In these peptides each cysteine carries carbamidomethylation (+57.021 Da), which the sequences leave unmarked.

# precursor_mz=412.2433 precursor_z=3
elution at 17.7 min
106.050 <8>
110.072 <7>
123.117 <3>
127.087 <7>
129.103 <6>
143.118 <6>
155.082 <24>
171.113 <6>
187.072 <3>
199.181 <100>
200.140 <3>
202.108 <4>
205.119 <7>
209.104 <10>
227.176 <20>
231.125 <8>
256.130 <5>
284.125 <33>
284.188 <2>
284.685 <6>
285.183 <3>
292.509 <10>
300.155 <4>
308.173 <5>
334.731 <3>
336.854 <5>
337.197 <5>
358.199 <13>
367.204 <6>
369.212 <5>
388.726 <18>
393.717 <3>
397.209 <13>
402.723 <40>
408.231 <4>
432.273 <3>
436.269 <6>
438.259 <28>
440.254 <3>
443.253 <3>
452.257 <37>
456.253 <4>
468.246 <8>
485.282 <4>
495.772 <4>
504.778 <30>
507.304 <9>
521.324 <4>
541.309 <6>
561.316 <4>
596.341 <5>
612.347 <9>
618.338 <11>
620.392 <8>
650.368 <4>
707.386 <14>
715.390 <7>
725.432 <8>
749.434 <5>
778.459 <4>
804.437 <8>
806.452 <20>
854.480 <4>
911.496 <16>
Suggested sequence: LLPGELAKHAVS 99%
Modifications: none
Theoretical neutral mass: 1233.7081 Da
Precursor error: -0.0 ppm
Explained intensity: 46%
Bond coverage: 9 of 11
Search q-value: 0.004
Peptide ends: one end was not made by the enzyme
Order not shown by the fragments: K8-A10
Ion assignments: 199.181 = a2, 284.125 = internal PGE, 504.778 = y10²⁺, 227.176 = b2, 911.496 = y9, 397.209 = internal LPGE, 612.347 = y6, 725.432 = y7, 468.246 = internal PGELA, 106.050 = y1, 205.119 = y2, 110.072 = Imm-H, 541.309 = y5, 436.269 = internal KHAV, 337.197 = internal AKH, 308.173 = internal HAV, 596.341 = internal PGELAK, 336.854 = y10³⁺, 300.155 = internal GEL, 456.253 = y9²⁺, 561.316 = y11²⁺, 854.480 = y8, 495.772 = y10-H2O²⁺

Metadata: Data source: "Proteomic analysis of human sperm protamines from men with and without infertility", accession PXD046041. The specimen is from Homo sapiens. Recorded for this sample: material: sperm; extract: acid-extracted protamines, gel bands of protamine 1 and 2. Protease: chymotrypsin. Acquisition was done on Orbitrap Fusion Lumos.